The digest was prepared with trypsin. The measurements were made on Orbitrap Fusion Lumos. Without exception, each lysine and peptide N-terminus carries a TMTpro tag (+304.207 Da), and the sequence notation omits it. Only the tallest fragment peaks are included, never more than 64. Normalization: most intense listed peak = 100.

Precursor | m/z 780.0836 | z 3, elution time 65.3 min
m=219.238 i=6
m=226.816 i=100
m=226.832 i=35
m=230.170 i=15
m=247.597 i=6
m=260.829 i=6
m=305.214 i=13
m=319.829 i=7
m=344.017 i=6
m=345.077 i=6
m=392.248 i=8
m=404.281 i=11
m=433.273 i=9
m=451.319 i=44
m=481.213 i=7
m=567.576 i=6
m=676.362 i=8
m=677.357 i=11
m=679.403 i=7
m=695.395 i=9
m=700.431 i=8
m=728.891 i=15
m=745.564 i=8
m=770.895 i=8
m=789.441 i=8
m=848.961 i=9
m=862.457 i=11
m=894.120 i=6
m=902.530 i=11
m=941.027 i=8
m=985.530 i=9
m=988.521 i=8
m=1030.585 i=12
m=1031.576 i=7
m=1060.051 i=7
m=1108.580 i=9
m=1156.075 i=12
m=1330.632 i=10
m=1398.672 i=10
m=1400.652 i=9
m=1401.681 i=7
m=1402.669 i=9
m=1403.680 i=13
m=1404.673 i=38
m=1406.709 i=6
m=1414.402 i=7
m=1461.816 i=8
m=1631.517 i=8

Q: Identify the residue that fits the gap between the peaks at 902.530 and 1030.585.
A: The residue matching the gap of 128.055 is glutamine (Q), residue mass 128.059.

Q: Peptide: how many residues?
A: The peptide has 14 residues.

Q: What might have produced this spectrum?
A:
1. QNELLQHWGEQGYK 0.98

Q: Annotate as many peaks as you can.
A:
ion	m/z
tag ion	305.214
b1	433.273
y1	451.319
b3	676.362
b8^2+	677.357
b4	789.441
b5	902.530
y6	985.530
b6	1030.585

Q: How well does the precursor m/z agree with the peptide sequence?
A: Taking 780.0860 as the calculated m/z, the error equals -3.1 ppm.